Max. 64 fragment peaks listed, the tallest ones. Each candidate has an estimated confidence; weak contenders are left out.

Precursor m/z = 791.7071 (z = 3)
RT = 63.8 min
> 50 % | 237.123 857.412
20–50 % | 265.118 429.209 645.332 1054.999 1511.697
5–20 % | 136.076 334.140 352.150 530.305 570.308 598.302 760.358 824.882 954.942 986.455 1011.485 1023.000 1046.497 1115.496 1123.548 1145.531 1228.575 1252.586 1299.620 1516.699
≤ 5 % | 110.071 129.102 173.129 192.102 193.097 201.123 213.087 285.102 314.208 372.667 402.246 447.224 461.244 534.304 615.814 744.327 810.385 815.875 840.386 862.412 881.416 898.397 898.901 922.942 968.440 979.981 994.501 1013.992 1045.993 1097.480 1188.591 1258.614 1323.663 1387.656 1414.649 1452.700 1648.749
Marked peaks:
ion	m/z
y3	402.246
y4	530.305
y5	645.332
y6	760.358
y7	857.412
y7++	429.209
y8	986.455
y9	1115.496
y10	1228.575
y11	1299.620
y12	1414.649
y13	1511.697
y14	1648.749
y14++	824.882
y15++	898.397
y16++	954.942
y17++	1011.485
y18++	1054.999
b2	265.118
b3	352.150
b7	862.412
b10	1145.531
b11	1258.614
b12	1387.656
b13	1516.699
y7-NH3	840.386
y8-H2O	968.440
y9-H2O	1097.480
y14-H2O++	815.875
y16-CH4SO++	922.942
y18-CH4SO++	1023.000
y18-H2O++	1045.993
b3-H2O	334.140
b4-H2O	447.224
b12-CH4SO	1323.663
b13-CH4SO	1452.700
a2	237.123
int SL-CO	173.129
int SL	201.123
int PD	213.087
int M(+15.99)H	285.102
int SLL	314.208
int SLLM(+15.99)	461.244
imm. H	110.071
imm. Y	136.076
y15++ M+1	898.901
y18-H2O++ M+1	1046.497
Match: TYSLLM(+15.99)HPDALEEPDDQNRI, almost certain, 99%
PTMs: oxidation on M6; Theoretical neutral mass: 2372.0954 Da; Precursor error: +1.7 ppm; Explained intensity: 88%; Cleavages seen: 16 of 19; Observed mass: 2372.099 Da; Residues the ladder does not order: T1-Y2, N18-I20

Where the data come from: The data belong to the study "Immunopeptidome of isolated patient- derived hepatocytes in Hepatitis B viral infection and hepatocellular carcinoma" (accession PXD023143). Organism of origin: Homo sapiens. Conditions of this sample: extract: HLA-I bound peptides (immunoprecipitation). Protease: none. Mass spectrometer: Orbitrap Fusion Lumos. Fragmentation method: HCD.